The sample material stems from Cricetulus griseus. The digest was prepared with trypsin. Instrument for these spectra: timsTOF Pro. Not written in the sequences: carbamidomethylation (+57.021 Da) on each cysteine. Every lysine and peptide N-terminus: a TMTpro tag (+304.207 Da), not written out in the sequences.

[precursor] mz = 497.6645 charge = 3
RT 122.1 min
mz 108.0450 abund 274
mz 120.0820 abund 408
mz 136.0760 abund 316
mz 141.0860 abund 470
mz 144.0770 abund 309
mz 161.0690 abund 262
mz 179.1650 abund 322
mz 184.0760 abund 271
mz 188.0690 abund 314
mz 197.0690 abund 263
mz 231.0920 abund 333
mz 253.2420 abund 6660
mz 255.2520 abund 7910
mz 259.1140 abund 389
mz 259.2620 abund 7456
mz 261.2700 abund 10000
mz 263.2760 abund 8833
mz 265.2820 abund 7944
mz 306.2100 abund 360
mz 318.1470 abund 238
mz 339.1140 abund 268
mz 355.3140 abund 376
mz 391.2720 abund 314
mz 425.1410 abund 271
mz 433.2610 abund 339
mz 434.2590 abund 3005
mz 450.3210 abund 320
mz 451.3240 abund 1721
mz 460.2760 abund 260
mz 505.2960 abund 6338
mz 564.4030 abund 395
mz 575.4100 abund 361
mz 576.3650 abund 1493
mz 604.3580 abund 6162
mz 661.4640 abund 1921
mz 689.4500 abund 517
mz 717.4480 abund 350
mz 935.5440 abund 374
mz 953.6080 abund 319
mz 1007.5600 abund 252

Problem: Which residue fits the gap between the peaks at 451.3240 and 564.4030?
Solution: Subtraction gives 113.0790, which matches the residue mass of leucine or isoleucine (L/I) (113.0841).

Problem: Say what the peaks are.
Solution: b1 = 434.26 | y1 = 451.32 | b2 = 505.30 | y2 = 564.40 | a3 = 576.37 | b3 = 604.36 | y3 = 661.46 | a4 = 689.45 | b4 = 717.45

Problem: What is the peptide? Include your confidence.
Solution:
- EAVILPIK - almost certain, 99%